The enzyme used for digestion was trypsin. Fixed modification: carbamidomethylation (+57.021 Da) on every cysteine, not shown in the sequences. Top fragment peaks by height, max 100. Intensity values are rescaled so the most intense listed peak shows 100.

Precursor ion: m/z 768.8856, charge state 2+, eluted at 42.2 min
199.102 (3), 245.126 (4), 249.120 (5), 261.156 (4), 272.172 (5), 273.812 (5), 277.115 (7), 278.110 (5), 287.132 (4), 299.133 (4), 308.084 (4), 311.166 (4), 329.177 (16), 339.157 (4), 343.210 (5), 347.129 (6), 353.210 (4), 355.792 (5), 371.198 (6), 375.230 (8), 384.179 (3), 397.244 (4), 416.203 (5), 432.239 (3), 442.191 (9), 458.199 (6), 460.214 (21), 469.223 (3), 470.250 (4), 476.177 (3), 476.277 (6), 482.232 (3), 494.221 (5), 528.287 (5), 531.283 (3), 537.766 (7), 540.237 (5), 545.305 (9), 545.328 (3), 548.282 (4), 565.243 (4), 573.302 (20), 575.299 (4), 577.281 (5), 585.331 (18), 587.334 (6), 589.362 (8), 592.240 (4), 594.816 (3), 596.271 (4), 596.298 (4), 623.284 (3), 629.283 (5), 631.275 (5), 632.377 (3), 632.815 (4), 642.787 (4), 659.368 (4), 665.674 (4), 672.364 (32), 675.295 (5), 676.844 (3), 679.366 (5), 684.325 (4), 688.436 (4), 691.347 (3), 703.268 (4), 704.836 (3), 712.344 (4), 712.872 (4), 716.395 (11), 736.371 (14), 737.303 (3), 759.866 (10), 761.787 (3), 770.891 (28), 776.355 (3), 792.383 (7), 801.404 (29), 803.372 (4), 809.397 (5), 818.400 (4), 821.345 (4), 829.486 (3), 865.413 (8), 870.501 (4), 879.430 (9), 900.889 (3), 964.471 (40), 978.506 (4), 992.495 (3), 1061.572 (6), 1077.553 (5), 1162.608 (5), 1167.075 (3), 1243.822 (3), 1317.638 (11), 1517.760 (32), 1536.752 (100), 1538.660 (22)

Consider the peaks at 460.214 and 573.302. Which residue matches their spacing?
The gap comes to 113.088. The residue that fits is leucine or isoleucine (L/I), residue mass 113.084.

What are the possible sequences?
ISQMLYESPAIER (confidence 0.99)

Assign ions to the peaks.
y5 (585.33), y6 (672.36), y7 (801.40), y8 (964.47), y9 (1077.55), y12++ (712.34), b3 (329.18), b4 (460.21), b5 (573.30), b6 (736.37), b7 (865.41), y2-NH3 (287.13), b3-H2O (311.17), a5 (545.31)

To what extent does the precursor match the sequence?
Calculation gives m/z 768.8900, hence an error of -5.7 ppm.

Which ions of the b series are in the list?
b3, b4, b5, b6 and b7.

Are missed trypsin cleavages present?
There are none.